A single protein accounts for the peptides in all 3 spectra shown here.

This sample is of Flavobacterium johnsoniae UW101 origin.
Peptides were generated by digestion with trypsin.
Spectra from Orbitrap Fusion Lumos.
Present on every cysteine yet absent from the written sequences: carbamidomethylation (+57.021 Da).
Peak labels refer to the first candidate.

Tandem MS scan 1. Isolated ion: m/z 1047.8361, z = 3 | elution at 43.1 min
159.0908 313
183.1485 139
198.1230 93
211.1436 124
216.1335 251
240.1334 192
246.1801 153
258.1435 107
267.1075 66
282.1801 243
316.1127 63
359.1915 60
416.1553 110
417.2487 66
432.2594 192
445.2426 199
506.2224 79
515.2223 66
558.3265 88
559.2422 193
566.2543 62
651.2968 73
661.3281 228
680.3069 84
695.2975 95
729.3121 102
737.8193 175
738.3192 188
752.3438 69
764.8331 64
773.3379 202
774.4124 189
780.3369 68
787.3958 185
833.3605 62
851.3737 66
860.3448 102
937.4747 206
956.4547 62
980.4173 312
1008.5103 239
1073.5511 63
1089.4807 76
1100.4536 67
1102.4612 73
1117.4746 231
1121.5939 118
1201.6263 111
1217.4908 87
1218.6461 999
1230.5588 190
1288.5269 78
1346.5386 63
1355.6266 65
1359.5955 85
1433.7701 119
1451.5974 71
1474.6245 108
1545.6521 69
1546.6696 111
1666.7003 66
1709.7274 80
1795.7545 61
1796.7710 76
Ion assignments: 246.18 y2, 432.26 y3, 661.33 y5, 774.41 y6, 937.47 y7, 1008.51 y8, 1121.59 y9, 1218.65 y10, 1433.77 y12, 258.14 b2, 359.19 b3, 651.30 b5, 780.34 b6, 851.37 b7, 980.42 b8, 1117.47 b9, 559.24 b9 2+, 1230.56 b10, 1359.60 b11, 680.31 b11 2+, 1474.62 b12, 737.82 b12 2+, 1545.65 b13, 773.34 b13 2+, 1795.75 b15, 1355.63 b23 2+, 1201.63 y10-NH3, 240.13 b2-H2O, 833.36 b7-H2O, 1100.45 b9-NH3, 752.34 a6, 1089.48 a9, 183.15 internal PL-CO, 198.12 internal SK-H2O, 211.14 internal PL, 216.13 internal SK, 267.11 internal EH, 282.18 internal PLA, 316.11 internal EDA, 416.16 internal NDW, 445.24 internal PLAY, 506.22 internal YIND, 515.22 internal NDWV, 558.33 internal PLAYI, 159.09 immonium W, 738.32 b12 2+ 13C, 1796.77 b15 13C
Putative peptide: KETEYEAEHIEDAYSKPLAYINDWVK
Confidence: 99%

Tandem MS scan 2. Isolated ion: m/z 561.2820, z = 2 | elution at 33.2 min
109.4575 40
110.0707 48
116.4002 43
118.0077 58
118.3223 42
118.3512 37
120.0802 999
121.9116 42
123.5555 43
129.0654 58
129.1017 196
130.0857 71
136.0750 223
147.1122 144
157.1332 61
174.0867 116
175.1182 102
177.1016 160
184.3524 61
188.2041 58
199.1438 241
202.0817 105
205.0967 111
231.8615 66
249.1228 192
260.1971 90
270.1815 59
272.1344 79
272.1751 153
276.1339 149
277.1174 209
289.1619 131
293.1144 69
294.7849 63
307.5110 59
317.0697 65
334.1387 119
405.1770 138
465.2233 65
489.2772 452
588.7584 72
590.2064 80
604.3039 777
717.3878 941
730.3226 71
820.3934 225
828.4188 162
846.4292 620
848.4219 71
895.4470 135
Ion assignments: 175.12 y1, 289.16 y2, 489.28 y4, 604.30 y5, 717.39 y6, 846.43 y7, 129.07 b2, 276.13 b3, 405.18 b4, 272.13 y2-NH3, 828.42 y7-H2O, 177.10 internal GF-CO, 205.10 internal GF, 249.12 internal FE-CO, 277.12 internal FE, 334.14 internal GFE, 120.08 immonium F
Putative peptide: AGFEIDTVNR
Confidence: 99%

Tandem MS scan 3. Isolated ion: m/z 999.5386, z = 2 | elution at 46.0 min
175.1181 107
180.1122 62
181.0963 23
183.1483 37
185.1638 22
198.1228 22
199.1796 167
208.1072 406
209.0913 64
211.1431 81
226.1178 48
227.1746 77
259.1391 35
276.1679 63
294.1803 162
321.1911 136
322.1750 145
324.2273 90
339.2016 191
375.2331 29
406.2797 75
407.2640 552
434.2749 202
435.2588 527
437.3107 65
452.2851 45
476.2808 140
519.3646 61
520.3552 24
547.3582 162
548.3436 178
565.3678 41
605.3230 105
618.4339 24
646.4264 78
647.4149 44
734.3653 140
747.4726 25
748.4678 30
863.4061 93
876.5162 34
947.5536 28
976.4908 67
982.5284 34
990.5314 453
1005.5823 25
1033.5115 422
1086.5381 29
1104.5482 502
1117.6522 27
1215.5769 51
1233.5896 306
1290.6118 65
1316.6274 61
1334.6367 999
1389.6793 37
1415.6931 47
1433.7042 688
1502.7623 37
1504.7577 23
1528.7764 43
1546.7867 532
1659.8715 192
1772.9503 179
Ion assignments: 175.12 y1, 276.17 y2, 375.23 y3, 476.28 y4, 605.32 y5, 734.37 y6, 863.41 y7, 976.49 y8, 1033.51 y9, 1104.55 y10, 1233.59 y11, 1334.64 y12, 1433.70 y13, 1546.79 y14, 1659.87 y15, 1772.95 y16, 226.12 b2, 339.20 b3, 452.29 b4, 565.37 b5, 259.14 y2-NH3, 1086.54 y10-H2O, 1215.58 y11-H2O, 1316.63 y12-H2O, 1415.69 y13-H2O, 1528.78 y14-H2O, 208.11 b2-H2O, 209.09 b2-NH3, 321.19 b3-H2O, 322.18 b3-NH3, 434.27 b4-H2O, 435.26 b4-NH3, 547.36 b5-H2O, 548.34 b5-NH3, 646.43 b6-H2O, 647.41 b6-NH3, 747.47 b7-H2O, 876.52 b8-H2O, 947.55 b9-H2O, 1117.65 b11-H2O, 198.12 a2, 990.53 parent-H2O 2+, 183.15 internal PI-CO, 199.18 internal II-CO, 211.14 internal PI, 227.17 internal II, 324.23 internal PII, 437.31 internal PIIL
Putative peptide: QPIILVTEAGLEEETVTR
Confidence: 99%

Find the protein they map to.
Beta-lactamase domain protein (Fjoh_4881, A5FA92).

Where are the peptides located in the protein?
QPIILVTEAGLEEETVTR (314-331), AGFEIDTVNR (354-363), KETEYEAEHIEDAYSKPLAYINDWVK (385-410).

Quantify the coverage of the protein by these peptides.
Coverage 11% (54/471 residues).